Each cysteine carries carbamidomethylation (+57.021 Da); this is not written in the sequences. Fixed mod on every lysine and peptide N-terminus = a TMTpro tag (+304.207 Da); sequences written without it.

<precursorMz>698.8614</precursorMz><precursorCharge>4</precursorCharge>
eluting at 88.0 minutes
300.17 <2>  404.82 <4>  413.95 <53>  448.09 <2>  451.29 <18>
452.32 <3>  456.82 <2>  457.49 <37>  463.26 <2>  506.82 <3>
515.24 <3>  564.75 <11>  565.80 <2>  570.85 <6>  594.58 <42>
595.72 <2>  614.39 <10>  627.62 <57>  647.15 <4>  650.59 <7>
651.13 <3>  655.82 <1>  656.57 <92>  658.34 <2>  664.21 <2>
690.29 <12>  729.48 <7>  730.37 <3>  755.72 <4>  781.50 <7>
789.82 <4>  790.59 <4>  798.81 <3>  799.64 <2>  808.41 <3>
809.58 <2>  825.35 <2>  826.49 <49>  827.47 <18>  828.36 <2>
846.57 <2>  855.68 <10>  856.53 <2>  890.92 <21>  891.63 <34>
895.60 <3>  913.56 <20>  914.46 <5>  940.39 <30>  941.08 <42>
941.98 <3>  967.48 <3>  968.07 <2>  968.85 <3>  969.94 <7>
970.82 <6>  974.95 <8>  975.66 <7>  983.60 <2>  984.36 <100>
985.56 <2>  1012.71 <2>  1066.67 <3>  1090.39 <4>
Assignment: TVFVGHTGDCMSLAVSPDYK
Estimated confidence: high, 99%
Share of listed intensity explained: 50% | Bond coverage: 9 of 19 | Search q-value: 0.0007 | Stretches of unproven order: T1-C10, M11-S12
Assignments:
300.17 <2>(n/a)  404.82 <4>(n/a)  413.95 <53>(y4++)  448.09 <2>(n/a)  451.29 <18>(y1)
452.32 <3>(y1 M+1)  456.82 <2>(n/a)  457.49 <37>(y5++)  463.26 <2>(n/a)  506.82 <3>(y6++)
515.24 <3>(n/a)  564.75 <11>(n/a)  565.80 <2>(n/a)  570.85 <6>(n/a)  594.58 <42>(n/a)
595.72 <2>(n/a)  614.39 <10>(y2)  627.62 <57>(n/a)  647.15 <4>(n/a)  650.59 <7>(n/a)
651.13 <3>(n/a)  655.82 <1>(n/a)  656.57 <92>(n/a)  658.34 <2>(n/a)  664.21 <2>(n/a)
690.29 <12>(b10++)  729.48 <7>(y3)  730.37 <3>(y3 M+1)  755.72 <4>(n/a)  781.50 <7>(n/a)
789.82 <4>(n/a)  790.59 <4>(n/a)  798.81 <3>(b12++)  799.64 <2>(n/a)  808.41 <3>(n/a)
809.58 <2>(n/a)  825.35 <2>(n/a)  826.49 <49>(y4)  827.47 <18>(y4 M+1)  828.36 <2>(n/a)
846.57 <2>(n/a)  855.68 <10>(b13++)  856.53 <2>(n/a)  890.92 <21>(b14++)  891.63 <34>(n/a)
895.60 <3>(y5-H2O)  913.56 <20>(y5)  914.46 <5>(y5 M+1)  940.39 <30>(b15++)  941.08 <42>(n/a)
941.98 <3>(n/a)  967.48 <3>(n/a)  968.07 <2>(n/a)  968.85 <3>(n/a)  969.94 <7>(n/a)
970.82 <6>(n/a)  974.95 <8>(n/a)  975.66 <7>(n/a)  983.60 <2>(n/a)  984.36 <100>(b16++)
985.56 <2>(n/a)  1012.71 <2>(n/a)  1066.67 <3>(n/a)  1090.39 <4>(n/a)

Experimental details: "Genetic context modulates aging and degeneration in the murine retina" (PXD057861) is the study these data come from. The sample was prepared from Mus musculus. Sample conditions: material: retina; mixed conditions: nine mouse strains at 4, 12 and 18 months, both sexes, plus pooled carrier channel. Peptides were produced with trypsin as the protease. Instrument = Orbitrap Eclipse; fragmentation = CID. Low-resolution MS/MS; allow 0.5 m/z on fragment masses.